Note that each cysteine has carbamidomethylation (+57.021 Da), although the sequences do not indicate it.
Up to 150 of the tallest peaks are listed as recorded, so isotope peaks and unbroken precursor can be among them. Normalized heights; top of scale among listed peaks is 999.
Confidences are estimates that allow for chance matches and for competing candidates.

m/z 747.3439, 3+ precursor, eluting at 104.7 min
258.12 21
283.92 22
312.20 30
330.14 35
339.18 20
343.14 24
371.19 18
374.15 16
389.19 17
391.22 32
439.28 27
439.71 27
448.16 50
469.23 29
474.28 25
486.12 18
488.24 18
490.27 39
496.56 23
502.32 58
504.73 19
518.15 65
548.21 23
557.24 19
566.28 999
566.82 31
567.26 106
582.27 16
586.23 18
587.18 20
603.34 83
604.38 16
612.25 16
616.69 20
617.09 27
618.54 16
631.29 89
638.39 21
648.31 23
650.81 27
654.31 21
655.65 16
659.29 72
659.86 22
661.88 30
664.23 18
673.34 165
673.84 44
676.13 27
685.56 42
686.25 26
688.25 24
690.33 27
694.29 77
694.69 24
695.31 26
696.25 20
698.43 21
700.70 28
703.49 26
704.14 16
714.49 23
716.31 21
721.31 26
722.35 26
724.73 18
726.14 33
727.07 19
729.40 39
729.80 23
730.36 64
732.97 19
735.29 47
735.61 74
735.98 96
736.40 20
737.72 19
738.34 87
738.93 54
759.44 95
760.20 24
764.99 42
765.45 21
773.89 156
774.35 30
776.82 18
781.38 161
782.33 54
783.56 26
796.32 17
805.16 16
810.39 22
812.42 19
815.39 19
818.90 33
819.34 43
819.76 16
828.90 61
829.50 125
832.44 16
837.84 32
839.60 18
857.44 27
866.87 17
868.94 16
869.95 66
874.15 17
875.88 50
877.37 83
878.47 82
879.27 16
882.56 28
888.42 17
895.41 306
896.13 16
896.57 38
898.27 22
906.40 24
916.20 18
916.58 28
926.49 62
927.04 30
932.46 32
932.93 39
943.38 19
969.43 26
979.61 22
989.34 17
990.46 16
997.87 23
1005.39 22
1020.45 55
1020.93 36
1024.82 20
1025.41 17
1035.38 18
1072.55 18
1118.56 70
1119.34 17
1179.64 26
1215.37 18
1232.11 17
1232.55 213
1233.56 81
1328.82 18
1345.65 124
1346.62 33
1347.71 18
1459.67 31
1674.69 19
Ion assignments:
- 469.23: y3
- 566.28: y4
- 694.29: y5
- 781.38: y6
- 895.41: y7
- 819.34: y13 2+
- 875.88: y14 2+
- 343.14: b4
- 490.27: b5
- 603.34: b6
- 759.44: b7
- 1118.56: b10
- 1232.55: b11
- 1345.65: b12
- 673.34: b12 2+
- 1459.67: b13
- 730.36: b13 2+
- 773.89: b14 2+
- 837.84: b15 2+
- 857.44: b8-NH3
- 877.37: y7-H2O or b16-H2O 2+
- 604.38: b6 M+1
- 782.33: y6 M+1
- 1233.56: b11 M+1
- 1346.62: b12 M+1
Ranked matches:
1. GGLDFLK[Formyl]DDENINSQPFM[Oxidation]R - leaning
2. [Formyl]-GGLDFLKDDENINSQPFM[Oxidation]R - doubtful
The peaks do not settle the modification site.
Protein's organism: Prymnesium parvum
Observed mass: 2239.010 Da

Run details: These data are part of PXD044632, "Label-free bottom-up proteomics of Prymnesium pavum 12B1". The sample analysed here came from Prymnesium parvum. Digestion: trypsin. MS2 spectra: CID, acquired on Orbitrap Fusion. Low-resolution MS/MS; allow 0.5 m/z on fragment masses.